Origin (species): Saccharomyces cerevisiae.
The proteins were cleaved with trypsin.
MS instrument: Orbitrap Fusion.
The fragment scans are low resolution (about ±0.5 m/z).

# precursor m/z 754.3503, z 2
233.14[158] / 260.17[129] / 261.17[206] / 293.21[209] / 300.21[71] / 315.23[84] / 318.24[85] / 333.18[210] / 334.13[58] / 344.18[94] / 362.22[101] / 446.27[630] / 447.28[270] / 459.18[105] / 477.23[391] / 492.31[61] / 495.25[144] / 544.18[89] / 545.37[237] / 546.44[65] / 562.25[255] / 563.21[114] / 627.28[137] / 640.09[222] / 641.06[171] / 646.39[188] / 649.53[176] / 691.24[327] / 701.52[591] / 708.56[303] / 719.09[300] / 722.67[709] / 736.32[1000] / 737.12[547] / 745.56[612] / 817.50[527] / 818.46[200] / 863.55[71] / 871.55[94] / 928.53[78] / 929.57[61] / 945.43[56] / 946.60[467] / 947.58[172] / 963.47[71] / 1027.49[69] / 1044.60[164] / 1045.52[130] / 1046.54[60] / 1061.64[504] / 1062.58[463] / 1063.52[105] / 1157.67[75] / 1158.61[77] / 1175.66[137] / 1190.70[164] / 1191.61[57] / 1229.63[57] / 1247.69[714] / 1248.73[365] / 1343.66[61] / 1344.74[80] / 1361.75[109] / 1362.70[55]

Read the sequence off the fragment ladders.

Precursor m/z 754.3503 at 2+ works out to 1506.686 Da neutral mass.

Here is the y series, read from the C-terminus and starting from water plus a proton (19.018):
y2 333.18: +314.16 = maybe K/Q + W; order not shown
y3 446.27: +113.09 = L/I
y4 545.37: +99.10 = V
y5 646.39: +101.02 = T
y7 817.50: +171.11 = maybe G + N; order not shown
y8 946.60: +129.10 = E
y9 1061.64: +115.04 = D
y10 1190.70: +129.06 = E
y11 1247.69: +56.99 = G
Remainder from the last y ion to MH+: 260.00 = maybe E + M, or F + L/I, or L/I + M(+15.99), or P + Y; order not shown

With a proton (1.007) as the starting point, the b ladder from the N-terminus reads:
b2 261.17: +260.16 = maybe E + M, or F + L/I, or L/I + M(+15.99), or P + Y; order not shown
b3 318.24: +57.07 = G
b4 447.28: +129.04 = E
b5 562.25: +114.97 = D
b6 691.24: +128.99 = E
b 963.47: +272.23 = a stretch that the mass alone does not identify
b 1175.66: +212.19 = maybe D + P, or L/I + V; order not shown
b 1361.75: +186.09 = E(+57.02)
Last b ion to MH+ minus water: 127.93 = K/Q

Together the steps give (260.16 Da)GEDE(171.11 Da)TVLE(cam)(K/Q), with each open stretch written as its mass. Read L as L or I.

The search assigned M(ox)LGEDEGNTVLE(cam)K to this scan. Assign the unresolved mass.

The gap of 260.16 is M(ox)L, calculated 260.119.
The gap of 171.11 is GN, calculated 171.064.
Its calculated mass is 1506.687 Da, and the precursor gives 1506.686.

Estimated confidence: strong, 90%
Fragment ions: [(333.18, "y(2)"), (446.27, "y(3)"), (545.37, "y(4)"), (646.39, "y(5)"), (817.50, "y(7)"), (946.60, "y(8)"), (1061.64, "y(9)"), (1190.70, "y(10)"), (1247.69, "y(11)"), (261.17, "b(2)"), (318.24, "b(3)"), (447.28, "b(4)"), (562.25, "b(5)"), (691.24, "b(6)"), (963.47, "b(9)"), (1175.66, "b(11)"), (1361.75, "b(12)"), (315.23, "y(2)-18"), (928.53, "y(8)-18"), (1229.63, "y(11)-18"), (300.21, "b(3)-18"), (544.18, "b(5)-18"), (945.43, "b(9)-18"), (1157.67, "b(11)-18"), (1158.61, "b(11)-17"), (233.14, "a(2)"), (1044.60, "y(9)-17 or b(10)-18"), (745.56, "parent-18^2"), (546.44, "y(4) iso1"), (563.21, "b(5) iso1"), (818.46, "y(7) iso1"), (947.58, "y(8) iso1"), (1191.61, "y(10) iso1"), (1248.73, "y(11) iso1"), (1362.70, "b(12) iso1")]